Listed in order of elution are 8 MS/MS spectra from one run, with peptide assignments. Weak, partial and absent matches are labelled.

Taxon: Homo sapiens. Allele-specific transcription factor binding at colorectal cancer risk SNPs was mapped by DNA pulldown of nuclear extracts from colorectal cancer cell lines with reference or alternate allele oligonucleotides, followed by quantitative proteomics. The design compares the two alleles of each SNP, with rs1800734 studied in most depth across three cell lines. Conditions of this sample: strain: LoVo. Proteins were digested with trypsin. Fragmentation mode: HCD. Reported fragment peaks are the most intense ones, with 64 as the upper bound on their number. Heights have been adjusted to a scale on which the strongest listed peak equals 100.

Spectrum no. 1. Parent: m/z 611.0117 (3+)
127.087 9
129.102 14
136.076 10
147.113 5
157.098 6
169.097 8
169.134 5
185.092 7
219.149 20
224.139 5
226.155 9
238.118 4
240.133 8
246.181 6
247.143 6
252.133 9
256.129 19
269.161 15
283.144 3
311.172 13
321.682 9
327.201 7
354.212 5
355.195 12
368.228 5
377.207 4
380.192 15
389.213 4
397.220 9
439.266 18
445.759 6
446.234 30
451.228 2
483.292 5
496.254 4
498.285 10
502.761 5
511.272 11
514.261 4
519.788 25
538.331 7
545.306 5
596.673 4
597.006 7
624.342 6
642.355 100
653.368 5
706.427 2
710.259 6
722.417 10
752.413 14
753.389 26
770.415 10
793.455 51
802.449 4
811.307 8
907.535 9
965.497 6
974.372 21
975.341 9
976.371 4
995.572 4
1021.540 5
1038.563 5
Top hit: SPAVKPAAAPK[Carbamyl]QPVGGGQK
Posterior probability: 0.99
Error: +1.1 ppm
Species: Homo sapiens
Order taken from the database: S1-P2, P6-A8, G16-Q18
Identified fragments:
129.102 y1-H2O
147.113 y1
157.098 a2
169.097 int(PA)
185.092 b2
226.155 int(KP)
238.118 b3-H2O
240.133 int(PAA)
256.129 b3
269.161 int(PK[Carbamyl])
311.172 int(PAAA)
321.682 y7²⁺
327.201 a4
355.195 b4
368.228 int(KPAA)
389.213 y4
397.220 int(PK[Carbamyl]Q)
445.759 b10²⁺
446.234 y5
483.292 b5
496.254 int(PVGGGQ)
511.272 y10-NH3²⁺
519.788 y10²⁺
545.306 y6
642.355 y7
722.417 b8
753.389 y8-NH3
770.415 y8
793.455 b9
1021.540 y10-NH3
1038.563 y10

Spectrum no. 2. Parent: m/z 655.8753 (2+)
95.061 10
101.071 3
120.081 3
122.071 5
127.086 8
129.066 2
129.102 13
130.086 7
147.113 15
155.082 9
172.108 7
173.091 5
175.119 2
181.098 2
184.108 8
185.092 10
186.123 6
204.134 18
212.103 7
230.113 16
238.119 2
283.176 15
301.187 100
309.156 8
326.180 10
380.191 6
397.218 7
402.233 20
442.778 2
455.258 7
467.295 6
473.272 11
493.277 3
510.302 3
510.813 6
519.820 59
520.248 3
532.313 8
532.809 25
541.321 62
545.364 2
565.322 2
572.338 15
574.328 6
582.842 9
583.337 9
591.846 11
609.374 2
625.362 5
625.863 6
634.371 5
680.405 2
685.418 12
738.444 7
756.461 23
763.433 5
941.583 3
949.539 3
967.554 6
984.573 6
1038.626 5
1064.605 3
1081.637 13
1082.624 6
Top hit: GATPGK[Carbamyl]ALVATPGK
Posterior probability: 0.99
Error: +0.5 ppm
Species: Homo sapiens
Order taken from the database: G1-A2, G5-K6
Identified fragments:
101.071 a2
127.086 int(PG-CO)
129.066 b2
129.102 y1-H2O
130.086 y1-NH3
147.113 y1
155.082 int(PG)
173.091 int(AT)
186.123 y2-H2O
204.134 y2
212.103 b3-H2O
230.113 b3
283.176 y3-H2O
301.187 y3
309.156 b4-H2O
326.180 int(PGK[Carbamyl])
397.218 int(PGK[Carbamyl]A)
402.233 y4
455.258 b10²⁺
473.272 y5
510.302 int(PGK[Carbamyl]AL)
532.313 y11-H2O²⁺
532.809 y11-NH3²⁺
541.321 y11²⁺
572.338 y6
582.842 y12-H2O²⁺
583.337 y12-NH3²⁺
591.846 y12²⁺
609.374 int(PGK[Carbamyl]ALV)
685.418 y7
738.444 y8-H2O
756.461 y8
967.554 y10-NH3
984.573 y10
1064.605 y11-NH3
1081.637 y11

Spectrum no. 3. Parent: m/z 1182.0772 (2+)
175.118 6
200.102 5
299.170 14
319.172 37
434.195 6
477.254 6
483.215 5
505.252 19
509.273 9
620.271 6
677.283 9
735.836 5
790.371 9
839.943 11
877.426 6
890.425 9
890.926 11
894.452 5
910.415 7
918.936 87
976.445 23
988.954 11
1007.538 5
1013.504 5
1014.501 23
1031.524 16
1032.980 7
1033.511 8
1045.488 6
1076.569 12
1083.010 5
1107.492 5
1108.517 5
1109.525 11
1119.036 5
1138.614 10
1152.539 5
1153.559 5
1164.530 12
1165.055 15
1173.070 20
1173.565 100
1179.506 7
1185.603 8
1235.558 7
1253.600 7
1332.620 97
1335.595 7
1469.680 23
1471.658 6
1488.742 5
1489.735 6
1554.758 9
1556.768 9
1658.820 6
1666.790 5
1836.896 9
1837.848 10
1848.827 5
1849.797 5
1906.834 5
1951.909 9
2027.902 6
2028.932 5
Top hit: QAVIN[Deamidated]GPNVHPGASMVINEDGSR
Posterior probability: 0.98
Error: +2.7 ppm
Species: Homo sapiens
Order taken from the database: Q1-A2, P7-V9, S14-V16, N18-E19, G21-S22
Identified fragments:
175.118 y1
200.102 b2
299.170 b3
319.172 y3
434.195 y4
509.273 b5-H2O
677.283 y6
790.371 y7
877.426 b9-NH3
890.425 y17²⁺
890.926 y17²⁺ 13C
894.452 b9
910.415 y18-NH3²⁺
918.936 y18²⁺
976.445 y19²⁺
1013.504 b10-H2O
1014.501 b10-NH3
1031.524 b10
1032.980 y20²⁺
1107.492 y10
1109.525 y22-NH3²⁺
1173.070 p-H2O²⁺
1173.565 p-NH3²⁺
1185.603 b12
1235.558 y12
1332.620 y13
1469.680 y14
1556.768 b16-NH3
1836.896 y18
1951.909 y19

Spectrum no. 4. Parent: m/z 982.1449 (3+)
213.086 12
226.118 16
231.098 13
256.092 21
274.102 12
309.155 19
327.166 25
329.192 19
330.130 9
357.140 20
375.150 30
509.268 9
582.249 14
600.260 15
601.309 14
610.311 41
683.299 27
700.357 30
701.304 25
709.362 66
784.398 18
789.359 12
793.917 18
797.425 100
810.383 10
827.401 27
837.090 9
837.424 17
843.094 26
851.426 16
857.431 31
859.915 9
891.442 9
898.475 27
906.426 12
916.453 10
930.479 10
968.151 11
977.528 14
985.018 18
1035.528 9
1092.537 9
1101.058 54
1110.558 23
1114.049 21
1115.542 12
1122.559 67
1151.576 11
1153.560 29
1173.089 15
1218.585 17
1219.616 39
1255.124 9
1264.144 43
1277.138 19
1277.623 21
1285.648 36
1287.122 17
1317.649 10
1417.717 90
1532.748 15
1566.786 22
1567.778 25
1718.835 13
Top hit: GSETPGATPGSK[Carbamyl]IWDPTPSHTPAGAATPGR
Posterior probability: 0.90
Error: +0.6 ppm
Species: Homo sapiens
Order taken from the database: G1-E3, P5-A7, P9-K12, P16-T17, P22-T27, P28-R30
Identified fragments:
213.086 int(DP)
226.118 int(PGA)
231.098 int(ET)
256.092 b3-H2O
274.102 b3
327.166 int(TPGA)
329.192 y3
357.140 b4-H2O
375.150 b4
509.268 y11-H2O²⁺
582.249 b7-H2O
600.260 b7
601.309 y13-H2O²⁺
610.311 y13²⁺
683.299 b8-H2O
700.357 y15-H2O²⁺
701.304 b8
709.362 y15²⁺
797.425 y9
859.915 y17²⁺
898.475 y10
916.453 y18²⁺
1035.528 y11
1114.049 y22-NH3²⁺
1122.559 y12
1173.089 y23²⁺
1219.616 y13
1277.138 y26-NH3²⁺
1285.648 y26²⁺
1417.717 y15
1532.748 y16
1718.835 y17

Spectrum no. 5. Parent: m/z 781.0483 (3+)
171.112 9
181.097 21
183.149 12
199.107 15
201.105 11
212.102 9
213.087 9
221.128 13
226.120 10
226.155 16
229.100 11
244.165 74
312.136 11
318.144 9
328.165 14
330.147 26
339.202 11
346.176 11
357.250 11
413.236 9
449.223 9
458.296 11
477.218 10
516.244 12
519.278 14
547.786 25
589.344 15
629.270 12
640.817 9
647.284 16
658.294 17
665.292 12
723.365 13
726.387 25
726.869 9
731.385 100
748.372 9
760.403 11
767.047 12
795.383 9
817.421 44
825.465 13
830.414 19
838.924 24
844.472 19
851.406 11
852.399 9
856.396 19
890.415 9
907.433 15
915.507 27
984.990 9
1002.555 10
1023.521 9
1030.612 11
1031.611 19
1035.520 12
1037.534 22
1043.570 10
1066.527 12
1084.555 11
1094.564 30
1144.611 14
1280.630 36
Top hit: [Carbamyl]-MPTFSTPGAKGEGPDVHMTLPK
Posterior probability: 0.65
Other contenders: MPTFSTPGAK[Carbamyl]GEGPDVHMTLPK (prob. 0.35)
Localization is not certain.
Species: Homo sapiens
Identified fragments, taking the likeliest candidate:
171.112 int(PT-CO)
181.097 int(PT-H2O)
199.107 int(PT)
213.087 int(PD)
226.120 int(PGA)
226.155 y2-H2O
244.165 y2
328.165 int(PTF-H2O)
346.176 int(PTF)
357.250 y3
413.236 y7²⁺
458.296 y4
519.278 y9²⁺
547.786 y10²⁺
640.817 y12²⁺
731.385 y14-H2O²⁺
817.421 y16²⁺
825.465 y7
984.990 y19²⁺
1035.520 y20²⁺
1037.534 y9
1094.564 y10
1280.630 y12

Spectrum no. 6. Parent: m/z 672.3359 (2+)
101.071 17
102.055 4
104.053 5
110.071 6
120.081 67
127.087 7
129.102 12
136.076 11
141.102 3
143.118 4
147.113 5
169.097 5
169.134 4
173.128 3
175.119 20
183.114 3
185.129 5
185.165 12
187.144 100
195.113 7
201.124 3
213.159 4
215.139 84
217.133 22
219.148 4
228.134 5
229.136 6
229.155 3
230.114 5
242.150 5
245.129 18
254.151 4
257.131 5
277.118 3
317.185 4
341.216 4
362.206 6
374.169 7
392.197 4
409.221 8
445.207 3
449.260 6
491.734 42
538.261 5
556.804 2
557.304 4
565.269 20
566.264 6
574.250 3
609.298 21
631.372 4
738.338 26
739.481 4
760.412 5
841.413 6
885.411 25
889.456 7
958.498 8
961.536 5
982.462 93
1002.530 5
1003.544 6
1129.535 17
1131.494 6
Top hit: TLFPFEAEAYR
Posterior probability: 0.99
Error: +1.1 ppm
Species: Homo sapiens
Order taken from the database: T1-L2, A9-Y10
Identified fragments:
102.055 imm. E
120.081 imm. F
136.076 imm. Y
175.119 y1
187.144 a2
215.139 b2
217.133 int(FP-CO)
245.129 int(FP)
277.118 int(FE)
362.206 b3
374.169 int(PFE)
392.197 y3-NH3
409.221 y3
445.207 int(PFEA)
491.734 y8²⁺
538.261 y4
565.269 y9²⁺
574.250 int(PFEAE)
609.298 y5
738.338 y6
885.411 y7
982.462 y8
1129.535 y9

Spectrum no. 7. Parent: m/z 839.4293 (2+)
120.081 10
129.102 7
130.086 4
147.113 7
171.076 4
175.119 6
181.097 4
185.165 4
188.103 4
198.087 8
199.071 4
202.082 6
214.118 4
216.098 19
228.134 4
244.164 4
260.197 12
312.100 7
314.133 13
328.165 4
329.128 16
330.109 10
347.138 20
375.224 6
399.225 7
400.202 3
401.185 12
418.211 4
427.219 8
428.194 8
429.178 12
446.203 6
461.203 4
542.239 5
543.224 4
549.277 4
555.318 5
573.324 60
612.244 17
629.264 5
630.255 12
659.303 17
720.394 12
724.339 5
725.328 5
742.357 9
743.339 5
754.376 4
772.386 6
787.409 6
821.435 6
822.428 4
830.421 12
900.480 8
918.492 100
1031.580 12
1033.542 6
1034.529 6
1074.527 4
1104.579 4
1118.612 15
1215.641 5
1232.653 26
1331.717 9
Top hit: QSMVNSLPTFPTDIK
Posterior probability: 0.99
Error: -0.2 ppm
Species: Homo sapiens
Order taken from the database: Q1-S2, P11-T12
Identified fragments:
120.081 imm. F
129.102 y1-H2O
130.086 y1-NH3
147.113 y1
188.103 a2
198.087 b2-H2O
199.071 b2-NH3
202.082 int(NS)
214.118 int(VN)
216.098 b2
260.197 y2
314.133 int(PTD)
329.128 b3-H2O
330.109 b3-NH3
347.138 b3
375.224 y3
399.225 int(SLPT)
418.211 a4
427.219 int(PTDI)
428.194 b4-H2O
429.178 b4-NH3
446.203 b4
461.203 int(FPTD)
542.239 b5-H2O
543.224 b5-NH3
555.318 y5-H2O
573.324 y5
629.264 b6-H2O
630.255 b6-NH3
659.303 int(PTFPTD)
720.394 y6
742.357 b7-H2O
743.339 b7-NH3
821.435 y7
830.421 p-H2O²⁺
900.480 y8-H2O
918.492 y8
1031.580 y9
1118.612 y10
1232.653 y11
1331.717 y12

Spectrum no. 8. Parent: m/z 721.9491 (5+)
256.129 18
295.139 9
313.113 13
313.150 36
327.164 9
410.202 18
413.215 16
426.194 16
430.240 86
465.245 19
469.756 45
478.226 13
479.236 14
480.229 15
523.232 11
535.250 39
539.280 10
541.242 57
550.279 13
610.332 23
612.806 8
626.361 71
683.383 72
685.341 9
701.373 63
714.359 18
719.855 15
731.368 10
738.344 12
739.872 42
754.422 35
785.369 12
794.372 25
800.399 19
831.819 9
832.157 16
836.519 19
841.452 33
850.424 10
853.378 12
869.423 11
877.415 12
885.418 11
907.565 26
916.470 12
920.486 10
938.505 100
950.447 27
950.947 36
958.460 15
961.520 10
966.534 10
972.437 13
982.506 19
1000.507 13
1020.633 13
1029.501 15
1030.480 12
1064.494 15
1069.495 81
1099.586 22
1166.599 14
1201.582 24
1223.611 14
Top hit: APPFHPPGPMPSVGSMPSAGPMPSAGPMPSAGPVPSAR
Posterior probability: 0.90
Error: +0.1 ppm
Species: Homo sapiens
Order taken from the database: A1-F4, P6-M10, P11-G14, S15-M16, P17-G20, P21-M22, P23-A25, P27-M28, P33-V34, P35-R38
Identified fragments:
256.129 int(PSA)
313.150 int(PSAG)
410.202 int(PSAGP)
413.215 b4
430.240 y4
469.756 y10²⁺
479.236 int(PPFH)
480.229 int(PPGPM)
541.242 int(PSAGPM)
550.279 b5
626.361 y6
683.383 y7
685.341 b14²⁺
719.855 b15-H2O²⁺
731.368 y16-NH3²⁺
739.872 y16²⁺
754.422 y8
785.369 b16-H2O²⁺
794.372 b16²⁺
841.452 y9
877.415 b18-H2O²⁺
920.486 y10-H2O
938.505 y10
950.447 b20²⁺
950.947 b20²⁺ 13C
1029.501 b10
1064.494 b22²⁺
1166.599 y12
1223.611 y13